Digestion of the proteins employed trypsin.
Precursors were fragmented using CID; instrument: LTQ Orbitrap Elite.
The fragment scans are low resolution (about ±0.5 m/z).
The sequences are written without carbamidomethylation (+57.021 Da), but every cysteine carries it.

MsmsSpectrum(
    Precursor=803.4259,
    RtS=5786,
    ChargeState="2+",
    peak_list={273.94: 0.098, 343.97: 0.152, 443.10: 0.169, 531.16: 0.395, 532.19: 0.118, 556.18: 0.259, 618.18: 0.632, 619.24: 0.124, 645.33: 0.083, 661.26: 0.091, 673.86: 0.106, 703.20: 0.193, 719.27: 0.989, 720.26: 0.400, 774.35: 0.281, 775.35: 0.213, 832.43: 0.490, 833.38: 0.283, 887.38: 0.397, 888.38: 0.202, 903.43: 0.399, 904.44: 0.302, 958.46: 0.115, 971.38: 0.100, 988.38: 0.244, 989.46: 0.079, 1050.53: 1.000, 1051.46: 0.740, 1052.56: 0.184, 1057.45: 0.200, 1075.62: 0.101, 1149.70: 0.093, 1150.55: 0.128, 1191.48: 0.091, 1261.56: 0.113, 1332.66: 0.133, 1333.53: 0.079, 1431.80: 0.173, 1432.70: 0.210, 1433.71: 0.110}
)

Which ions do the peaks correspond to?
273.94 y2, 531.16 y5, 618.18 y6, 719.27 y7, 832.43 y8, 903.43 y9, 1050.53 y10, 1149.70 y11, 343.97 b3, 556.18 b5, 703.20 b6, 774.35 b7, 887.38 b8, 988.38 b9, 1075.62 b10, 1261.56 b12, 1332.66 b13, 1431.80 b14, 443.10 y9-H2O^2, 1057.45 b10-H2O, 532.19 y5 iso1, 619.24 y6 iso1, 720.26 y7 iso1, 833.38 y8 iso1, 888.38 b8 iso1, 989.46 b9 iso1, 1051.46 y10 iso1, 1333.53 b13 iso1

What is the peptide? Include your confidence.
{"IDDLVFAITSDAAVR": "secure"}

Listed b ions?
b3, b5, b6, b7, b8, b9, b10, b12, b13 and b14.

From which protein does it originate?
Peptide ABC transporter substrate-binding protein (A4U53_34035, A0A179BC53, Rhizobium leguminosarum), residues 235 to 249 (shared; other genes: 17).